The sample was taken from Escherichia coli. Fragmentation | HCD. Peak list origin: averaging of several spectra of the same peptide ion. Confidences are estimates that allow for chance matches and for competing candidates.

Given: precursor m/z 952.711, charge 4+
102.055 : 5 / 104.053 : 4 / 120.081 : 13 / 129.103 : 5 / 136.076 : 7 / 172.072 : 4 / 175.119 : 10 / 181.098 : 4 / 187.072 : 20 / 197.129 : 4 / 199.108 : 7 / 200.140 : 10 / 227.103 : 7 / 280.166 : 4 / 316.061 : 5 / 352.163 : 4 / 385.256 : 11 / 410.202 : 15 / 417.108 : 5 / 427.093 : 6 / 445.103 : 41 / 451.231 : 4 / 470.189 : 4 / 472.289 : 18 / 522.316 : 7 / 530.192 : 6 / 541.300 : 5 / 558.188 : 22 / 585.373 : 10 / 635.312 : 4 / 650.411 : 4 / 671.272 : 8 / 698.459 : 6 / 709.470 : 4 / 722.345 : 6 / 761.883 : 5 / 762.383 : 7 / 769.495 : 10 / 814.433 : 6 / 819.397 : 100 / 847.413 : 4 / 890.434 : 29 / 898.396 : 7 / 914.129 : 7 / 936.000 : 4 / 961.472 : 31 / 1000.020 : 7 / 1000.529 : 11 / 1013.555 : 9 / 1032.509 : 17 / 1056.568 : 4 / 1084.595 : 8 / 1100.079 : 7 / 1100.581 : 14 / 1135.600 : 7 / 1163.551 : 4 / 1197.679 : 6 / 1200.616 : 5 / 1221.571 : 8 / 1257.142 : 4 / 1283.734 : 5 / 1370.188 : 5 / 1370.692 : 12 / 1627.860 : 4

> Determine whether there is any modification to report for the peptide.
Yes, specifically cyclised carbamidomethylation on C1.

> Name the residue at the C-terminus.
Residue: arginine (R).

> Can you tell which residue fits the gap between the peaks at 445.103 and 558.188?
Difference 113.085, in line with leucine or isoleucine (L/I) (residue mass 113.084).

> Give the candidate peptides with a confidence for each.
C(+39.99)DGEIINIGNPENEASIEELGEMLLASFEKHPLR - very high

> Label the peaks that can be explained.
175.119 (y1); 385.256 (y3); 522.316 (y4); 650.411 (y5); 1013.555 (y8); 1084.595 (y9); 1197.679 (y10); 1627.860 (y14); 814.433 (y14²⁺); 1000.020 (y17²⁺); 1056.568 (y18²⁺); 1100.079 (y19²⁺); 1135.600 (y20²⁺); 1257.142 (y22²⁺); 1370.188 (y24²⁺); 316.061 (b3); 445.103 (b4); 558.188 (b5); 671.272 (b6); 898.396 (b8); 427.093 (b4-H2O); 417.108 (a4); 530.192 (a5); 470.189 (int. PENE); 102.055 (imm. E); 104.053 (imm. M); 120.081 (imm. F); 1000.529 (y17²⁺+i); 1100.581 (y19²⁺+i); 1370.692 (y24²⁺+i)

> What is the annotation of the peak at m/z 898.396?
The annotation at m/z 898.396 is b8, which stands for the first 8 residues (CDGEIINI), charge 1+.